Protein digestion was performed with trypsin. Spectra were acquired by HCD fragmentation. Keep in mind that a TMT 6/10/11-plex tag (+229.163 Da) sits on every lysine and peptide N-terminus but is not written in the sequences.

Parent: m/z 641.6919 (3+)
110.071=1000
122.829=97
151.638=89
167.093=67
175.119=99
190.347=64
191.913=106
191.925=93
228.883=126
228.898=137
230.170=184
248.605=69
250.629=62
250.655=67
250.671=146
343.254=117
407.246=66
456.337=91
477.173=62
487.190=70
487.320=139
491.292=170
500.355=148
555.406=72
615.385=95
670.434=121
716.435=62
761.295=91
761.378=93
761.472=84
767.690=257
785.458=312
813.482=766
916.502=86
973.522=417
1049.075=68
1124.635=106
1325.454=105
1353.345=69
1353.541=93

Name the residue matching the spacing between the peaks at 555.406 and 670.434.
It works out to 115.028, which fits aspartate (D) (residue mass 115.027).

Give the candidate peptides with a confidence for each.
IIVDDMGHPTDIVLR (99%)

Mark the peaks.
ion	m/z
y1	175.12
y4	500.36
y5	615.39
y6	716.44
y7	813.48
y7++	407.25
b1	343.25
b2	456.34
b3	555.41
b4	670.43
b5	785.46
b6	916.50
b7	973.52
imm H	110.07
whole tag	230.17

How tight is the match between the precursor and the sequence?
The error is +2.1 ppm relative to the theoretical m/z of 641.6906.

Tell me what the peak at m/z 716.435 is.
m/z 716.435 is labelled y6, which refers to the last 6 residues (TDIVLR), charge 1+.

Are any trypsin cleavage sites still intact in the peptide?
No.